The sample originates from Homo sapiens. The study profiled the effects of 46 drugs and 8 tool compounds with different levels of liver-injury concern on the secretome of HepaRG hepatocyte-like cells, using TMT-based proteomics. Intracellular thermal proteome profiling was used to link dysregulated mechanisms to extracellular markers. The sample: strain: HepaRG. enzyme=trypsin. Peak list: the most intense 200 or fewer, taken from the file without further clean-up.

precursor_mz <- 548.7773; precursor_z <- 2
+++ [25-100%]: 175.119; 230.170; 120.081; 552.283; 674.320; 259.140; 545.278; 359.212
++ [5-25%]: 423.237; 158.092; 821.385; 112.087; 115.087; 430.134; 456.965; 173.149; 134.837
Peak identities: 175.119 -> y1+ +R, 423.237 -> y3+ +FT, 552.283 -> y4+ +E, 359.212 -> b1+ +(tmt)-E, 545.278 -> b3+ +AD, 674.320 -> b4+ +E, 821.385 -> b5+ +F, 158.092 -> y1-NH3+, 259.140 -> y2-NH3+, 112.087 -> imm. R-NH3, 120.081 -> imm. F, 230.170 -> cleaved tag
Plausible peptides:
* (tmt)-EADEFTR, 98%
Theoretical neutral mass: 1095.5399 Da; Precursor error: +0.1 ppm; Explained intensity: 86%; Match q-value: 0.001; Taxon: Homo sapiens; Stretches of unproven order: A2-D3